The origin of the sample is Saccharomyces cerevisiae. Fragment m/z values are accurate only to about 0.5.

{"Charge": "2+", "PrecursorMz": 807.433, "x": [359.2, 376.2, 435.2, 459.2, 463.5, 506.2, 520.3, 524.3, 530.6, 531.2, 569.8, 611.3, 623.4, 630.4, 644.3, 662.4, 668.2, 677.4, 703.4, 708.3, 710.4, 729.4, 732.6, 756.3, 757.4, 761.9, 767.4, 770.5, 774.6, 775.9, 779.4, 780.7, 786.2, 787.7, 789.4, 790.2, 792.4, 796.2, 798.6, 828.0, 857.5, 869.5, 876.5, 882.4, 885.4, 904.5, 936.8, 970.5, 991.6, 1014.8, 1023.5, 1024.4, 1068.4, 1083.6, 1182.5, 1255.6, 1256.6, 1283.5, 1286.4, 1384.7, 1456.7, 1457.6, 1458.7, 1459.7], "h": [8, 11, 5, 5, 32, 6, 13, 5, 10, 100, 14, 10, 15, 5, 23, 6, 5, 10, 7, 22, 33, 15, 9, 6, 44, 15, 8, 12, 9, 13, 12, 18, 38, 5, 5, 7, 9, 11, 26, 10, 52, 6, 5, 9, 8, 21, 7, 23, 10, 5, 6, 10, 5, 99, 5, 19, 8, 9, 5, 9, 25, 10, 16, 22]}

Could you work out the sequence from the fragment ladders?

The precursor ion (m/z 807.433, charge 2+) has a neutral mass of 1612.851 Da.

Reading from the C-terminal end, the y series starts at water plus a proton (19.018):
y1 376.2: +357.2 = K(+229.16)
y2 463.5: +87.3 = S
y3 623.4: +159.9 = C(+57.02)
y4 710.4: +87.0 = S
y5 857.5: +147.1 = F
y6 970.5: +113.0 = L/I
y7 1083.6: +113.1 = L/I
y9 1255.6: +172.0 = a gap consistent with A + T, or D + G
From the last y ion to the whole peptide (MH+): 358.3 = E with the terminal +229.16

The b series goes from the N-terminus, and its starting value is a proton (1.007):
b1 359.2: +358.2 = E with the terminal +229.16
b3 531.2: +172.0 = a gap consistent with A + T, or D + G
b4 644.3: +113.1 = L/I
b5 757.4: +113.1 = L/I
b6 904.5: +147.1 = F
b7 991.6: +87.1 = S
MH+ - H2O - last b ion: 604.2 = a gap, not read here

That gives (+229.16)-E[172.0]LLFSC(+57.02)SK(+229.16); these steps do not settle the rest. Any L could be I.

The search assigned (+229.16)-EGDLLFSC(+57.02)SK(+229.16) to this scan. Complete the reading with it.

The gap of 172.0 is GD, calculated 172.048.
The whole peptide comes to 1612.854 Da, against 1612.851 measured.

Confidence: confident, 99%
Ion assignments: 359.2: b1, 376.2: y1, 463.5: y2, 531.2: b3, 623.4: y3, 644.3: b4, 710.4: y4, 729.4: a5, 757.4: b5, 798.6: precursor-H2O 2+, 857.5: y5, 876.5: a6, 904.5: b6, 970.5: y6, 991.6: b7, 1083.6: y7, 1255.6: y9, 1256.6: y9 13C